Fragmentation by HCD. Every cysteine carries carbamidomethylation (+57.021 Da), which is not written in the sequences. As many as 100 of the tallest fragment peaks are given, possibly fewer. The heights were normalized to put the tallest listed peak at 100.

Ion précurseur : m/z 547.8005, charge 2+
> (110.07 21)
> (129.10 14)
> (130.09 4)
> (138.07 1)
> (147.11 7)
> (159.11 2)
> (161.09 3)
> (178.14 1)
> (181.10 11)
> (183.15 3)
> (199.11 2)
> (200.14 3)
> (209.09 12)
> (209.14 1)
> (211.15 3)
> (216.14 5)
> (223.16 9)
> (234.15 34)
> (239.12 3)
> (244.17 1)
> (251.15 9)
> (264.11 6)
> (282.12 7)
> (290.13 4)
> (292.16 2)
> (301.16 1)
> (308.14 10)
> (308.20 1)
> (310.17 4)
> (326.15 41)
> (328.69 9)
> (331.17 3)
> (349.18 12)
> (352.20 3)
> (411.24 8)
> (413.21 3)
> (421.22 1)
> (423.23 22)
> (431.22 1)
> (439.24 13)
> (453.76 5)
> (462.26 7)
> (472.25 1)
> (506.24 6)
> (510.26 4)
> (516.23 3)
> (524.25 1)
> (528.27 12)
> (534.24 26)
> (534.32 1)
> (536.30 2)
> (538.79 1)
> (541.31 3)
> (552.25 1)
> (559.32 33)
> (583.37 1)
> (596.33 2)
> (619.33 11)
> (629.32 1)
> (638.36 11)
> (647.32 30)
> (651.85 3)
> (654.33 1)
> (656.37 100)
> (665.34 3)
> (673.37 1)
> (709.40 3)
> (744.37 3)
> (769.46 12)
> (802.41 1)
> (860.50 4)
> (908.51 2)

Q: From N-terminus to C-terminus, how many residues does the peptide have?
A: Length: 10 residues.

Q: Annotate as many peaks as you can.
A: 147.11 (y1) | 234.15 (y2) | 349.18 (y3) | 462.26 (y4) | 559.32 (y5) | 656.37 (y6) | 328.69 (y6 2+) | 769.46 (y7) | 453.76 (y8 2+) | 326.15 (b3) | 439.24 (b4) | 129.10 (y1-H2O) | 130.09 (y1-NH3) | 216.14 (y2-H2O) | 331.17 (y3-H2O) | 541.31 (y5-H2O) | 638.36 (y6-H2O) | 308.14 (b3-H2O) | 421.22 (b4-H2O) | 161.09 (a2) | 411.24 (a4) | 538.79 (parent-H2O 2+) | 183.15 (int IP-CO) | 211.15 (int IP) | 223.16 (int HI-CO) | 239.12 (int TH) | 251.15 (int HI) | 308.20 (int IPP) | 352.20 (int THI) | 413.21 (int PLDS) | 423.23 (int PPLD) | 510.26 (int PPLDS) | 110.07 (imm H)

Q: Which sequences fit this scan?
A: STHIPPLDSK, firm, 99%

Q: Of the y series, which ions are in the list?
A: y1, y2, y3, y4, y5, y6, y7 and y8.